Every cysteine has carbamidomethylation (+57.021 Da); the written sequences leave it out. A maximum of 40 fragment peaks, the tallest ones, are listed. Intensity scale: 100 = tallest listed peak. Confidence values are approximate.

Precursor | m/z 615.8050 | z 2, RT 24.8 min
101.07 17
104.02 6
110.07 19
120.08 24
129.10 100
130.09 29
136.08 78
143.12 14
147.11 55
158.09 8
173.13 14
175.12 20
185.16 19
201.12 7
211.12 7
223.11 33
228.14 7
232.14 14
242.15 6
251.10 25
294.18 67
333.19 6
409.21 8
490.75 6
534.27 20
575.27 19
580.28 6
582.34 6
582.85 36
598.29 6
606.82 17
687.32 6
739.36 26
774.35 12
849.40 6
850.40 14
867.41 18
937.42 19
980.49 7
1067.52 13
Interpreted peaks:
mz,ion
147.11,y1
294.18,y2
409.21,y3
739.36,y6
867.41,y7
980.49,y8
490.75,y8 2+
1067.52,y9
534.27,y9 2+
251.10,b2
937.42,b8
129.10,y1-H2O
130.09,y1-NH3
849.40,y7-H2O
850.40,y7-NH3
223.11,a2
173.13,internal SL-CO
201.12,internal SL
242.15,internal LQ
101.07,Imm-Q
120.08,Imm-F
136.08,Imm-Y
Proposed peptides: {"YSLQSKDDFK": "99%"}
Molecular formula: C55H83N13O19; Matched intensity: 72%; Cleavages seen: 7 of 9; From protein: Glypican-4 (GPC4, O75487); Position in protein: 75-84; Taxon: Homo sapiens

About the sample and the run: The biological material was derived from Homo sapiens. Experimental condition: material: ejaculated spermatozoa. Digested with trypsin. MS/MS fragmentation: HCD.